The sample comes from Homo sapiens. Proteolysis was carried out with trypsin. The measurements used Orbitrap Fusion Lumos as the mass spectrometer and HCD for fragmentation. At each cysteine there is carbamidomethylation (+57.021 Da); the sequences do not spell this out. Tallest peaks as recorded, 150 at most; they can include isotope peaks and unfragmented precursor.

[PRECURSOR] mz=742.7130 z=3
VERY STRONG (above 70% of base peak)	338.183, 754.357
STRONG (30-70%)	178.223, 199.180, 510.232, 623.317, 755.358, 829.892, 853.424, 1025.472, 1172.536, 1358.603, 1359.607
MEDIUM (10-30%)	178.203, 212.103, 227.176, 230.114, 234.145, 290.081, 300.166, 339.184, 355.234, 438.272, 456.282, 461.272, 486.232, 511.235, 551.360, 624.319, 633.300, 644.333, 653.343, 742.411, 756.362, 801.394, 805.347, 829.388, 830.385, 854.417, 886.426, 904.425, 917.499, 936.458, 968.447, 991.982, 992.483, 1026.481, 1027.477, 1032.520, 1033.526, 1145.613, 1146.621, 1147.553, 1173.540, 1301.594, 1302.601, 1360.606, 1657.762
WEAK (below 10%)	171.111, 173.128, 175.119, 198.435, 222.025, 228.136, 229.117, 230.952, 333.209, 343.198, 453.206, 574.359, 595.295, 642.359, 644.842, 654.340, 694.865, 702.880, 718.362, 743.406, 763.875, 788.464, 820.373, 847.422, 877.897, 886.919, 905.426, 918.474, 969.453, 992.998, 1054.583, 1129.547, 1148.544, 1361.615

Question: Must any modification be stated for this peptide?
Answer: Yes, the peptide carries a diglycine remnant of ubiquitin on K7.

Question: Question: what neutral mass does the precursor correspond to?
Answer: Evaluating 3 × (m/z − 1.00728) gives 2225.117 Da.

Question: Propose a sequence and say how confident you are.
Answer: LLQTIGK[+114.0429]GEFGDVMLGDYR
P(correct): 99%

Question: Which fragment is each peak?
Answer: [(171.111, "int(IG)"), (175.119, "y(1)"), (199.180, "a(2)"), (212.103, "int(QT-H2O)"), (227.176, "b(2)"), (230.114, "int(QT)"), (300.166, "int(GK[+114.0429])"), (338.183, "y(2)"), (339.184, "y(2) iso1"), (343.198, "int(LQT)"), (355.234, "b(3)"), (438.272, "b(4)-H2O"), (453.206, "y(3)"), (456.282, "b(4)"), (486.232, "int(GK[+114.0429]GE)"), (510.232, "y(4)"), (511.235, "y(4) iso1"), (551.360, "b(5)-H2O"), (623.317, "y(5)"), (624.319, "y(5) iso1"), (754.357, "y(6)"), (755.358, "y(6) iso1"), (756.362, "y(6) iso2"), (820.373, "y(14)-H2O²⁺"), (829.388, "y(14)²⁺"), (829.892, "y(14)²⁺ iso1"), (853.424, "y(7)"), (936.458, "y(16)²⁺"), (968.447, "y(8)"), (969.453, "y(8) iso1"), (991.982, "y(17)-NH3²⁺"), (992.483, "y(17)-NH3²⁺ iso1"), (1025.472, "y(9)"), (1026.481, "y(9) iso1"), (1027.477, "y(9) iso2"), (1054.583, "b(9)"), (1172.536, "y(10)"), (1173.540, "y(10) iso1"), (1301.594, "y(11)"), (1302.601, "y(11) iso1"), (1358.603, "y(12)"), (1359.607, "y(12) iso1"), (1360.606, "y(12) iso2"), (1361.615, "y(12) iso3"), (1657.762, "y(14)")]

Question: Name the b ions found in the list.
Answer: b2, b3, b4 and b9.

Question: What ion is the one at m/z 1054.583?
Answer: It is b(9) at m/z 1054.583: the first 9 residues (LLQTIGKGE), charge 1+.

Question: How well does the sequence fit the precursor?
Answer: The calculated m/z is 742.7123, so the error is +1.0 ppm.